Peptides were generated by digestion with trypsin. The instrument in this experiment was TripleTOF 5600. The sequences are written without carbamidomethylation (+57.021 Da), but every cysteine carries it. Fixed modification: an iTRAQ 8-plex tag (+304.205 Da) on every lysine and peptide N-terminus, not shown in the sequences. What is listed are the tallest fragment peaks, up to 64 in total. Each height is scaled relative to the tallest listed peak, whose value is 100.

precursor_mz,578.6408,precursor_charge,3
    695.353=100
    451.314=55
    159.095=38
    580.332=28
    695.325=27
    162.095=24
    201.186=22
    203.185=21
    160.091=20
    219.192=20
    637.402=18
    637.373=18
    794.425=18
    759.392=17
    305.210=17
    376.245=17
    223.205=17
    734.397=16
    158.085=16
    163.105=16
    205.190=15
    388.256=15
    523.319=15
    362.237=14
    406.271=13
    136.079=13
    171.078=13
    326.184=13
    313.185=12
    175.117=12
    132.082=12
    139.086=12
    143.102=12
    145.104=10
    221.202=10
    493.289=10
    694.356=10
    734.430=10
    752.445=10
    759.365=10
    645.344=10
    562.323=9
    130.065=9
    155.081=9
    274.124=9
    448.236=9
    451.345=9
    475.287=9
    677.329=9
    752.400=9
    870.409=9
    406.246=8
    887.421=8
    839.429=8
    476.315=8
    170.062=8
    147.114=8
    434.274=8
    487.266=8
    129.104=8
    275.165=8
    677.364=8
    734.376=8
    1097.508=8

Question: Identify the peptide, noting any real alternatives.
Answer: TSSDVTSDWK, confident, 99%

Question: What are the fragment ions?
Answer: 695.353 b(4), 451.314 y(1), 159.095 immonium W, 580.332 b(3), 637.402 y(2), 794.425 b(5), 493.289 b(2), 562.323 b(3)-H2O, 475.287 b(2)-H2O, 677.329 b(4)-H2O, 1097.508 b(8)